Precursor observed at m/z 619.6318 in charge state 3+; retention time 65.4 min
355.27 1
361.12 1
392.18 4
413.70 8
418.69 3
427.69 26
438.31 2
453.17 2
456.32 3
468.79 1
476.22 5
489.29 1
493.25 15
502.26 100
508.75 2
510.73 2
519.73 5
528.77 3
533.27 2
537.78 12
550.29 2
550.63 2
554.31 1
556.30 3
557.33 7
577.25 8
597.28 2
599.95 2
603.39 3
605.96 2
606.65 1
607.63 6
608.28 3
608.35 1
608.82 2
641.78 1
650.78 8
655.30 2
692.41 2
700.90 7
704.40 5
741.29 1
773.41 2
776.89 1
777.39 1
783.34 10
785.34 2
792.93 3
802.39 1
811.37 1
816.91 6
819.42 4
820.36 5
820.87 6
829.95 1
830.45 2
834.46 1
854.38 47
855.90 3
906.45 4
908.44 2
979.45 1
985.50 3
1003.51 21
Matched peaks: 557.33 (y5) | 704.40 (y6 +F) | 819.42 (y7 +D) | 906.45 (y8 +S) | 1003.51 (y9 +P) | 502.26 (y9++) | 537.78 (y10++ +A) | 597.28 (b6) | 783.34 (b8 +GQ(deam)) | 392.18 (b8++) | 854.38 (b9 +A) | 427.69 (b9++) | 476.22 (b10++ +P) | 519.73 (b11++ +S) | 577.25 (b12++ +D) | 650.78 (b13++ +F) | 985.50 (y9-H2O) | 493.25 (y9-H2O++) | 528.77 (y10-H2O++) | 418.69 (b9-H2O++) | 510.73 (b11-H2O++) | 641.78 (b13-H2O++) | 811.37 (b16-H2O++)
Possible sequences:
- VHSGICGQ(deam)APSDFPEIAK 95%
Modified residues: deamidation on Q8
Chemical formula: C81H125N21O27S
Calculated monoisotopic mass: 1855.8774 Da
Mass error: -2.1 ppm
Bond coverage: 7 of 17
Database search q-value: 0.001
Order not shown by the fragments: V1-C6, G7-Q8, P14-K18

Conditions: Proteins were proteolysed with trypsin. Instrument: LTQ Orbitrap Velos (fragmentation by CID).